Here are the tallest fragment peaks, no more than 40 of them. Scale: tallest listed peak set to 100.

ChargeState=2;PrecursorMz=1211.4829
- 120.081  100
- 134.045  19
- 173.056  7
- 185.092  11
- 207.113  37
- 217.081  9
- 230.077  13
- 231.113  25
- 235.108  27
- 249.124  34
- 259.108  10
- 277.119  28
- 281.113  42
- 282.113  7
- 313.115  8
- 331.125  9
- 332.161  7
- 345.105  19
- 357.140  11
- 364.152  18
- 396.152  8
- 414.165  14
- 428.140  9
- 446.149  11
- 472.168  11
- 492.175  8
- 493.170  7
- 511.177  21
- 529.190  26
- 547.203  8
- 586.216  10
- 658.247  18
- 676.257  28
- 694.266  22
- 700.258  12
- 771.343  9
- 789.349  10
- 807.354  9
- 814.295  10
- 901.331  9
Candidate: DGGDTTFIGGPSGDDGGNSASFEFD
Confidence: 0.90
Other contenders: none found
PTMs: none
Share of listed intensity explained: 79%
Bonds covered: 9 of 24
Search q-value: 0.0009
Measured neutral mass: 2420.951 Da
Termini: one end was not made by the enzyme
Peak annotations: y1 = 134.045, y2 = 281.113, b2 = 173.056, b3 = 230.077, b4 = 345.105, b5 = 446.149, b6 = 547.203, b7 = 694.266, b8 = 807.354, b5-H2O = 428.140, b6-H2O = 529.190, b7-H2O = 676.257, b8-H2O = 789.349, int(PS) = 185.092, int(SF-CO) = 207.113, int(DT) = 217.081, int(TF-H2O) = 231.113, int(SF) = 235.108, int(TF) = 249.124, int(FE-H2O) = 259.108, int(FE) = 277.119, int(GGDT) = 331.125, int(PSGD) = 357.140, int(SFE) = 364.152, int(PSGDD) = 472.168, imm. F = 120.081

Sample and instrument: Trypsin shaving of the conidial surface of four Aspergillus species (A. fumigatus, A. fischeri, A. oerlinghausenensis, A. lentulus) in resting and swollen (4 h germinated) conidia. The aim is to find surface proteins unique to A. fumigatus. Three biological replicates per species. Experimental condition: material: conidial surface peptides (trypsin shaving); medium: potato dextrose agar. The digesting enzyme was trypsin. Run on Q Exactive HF.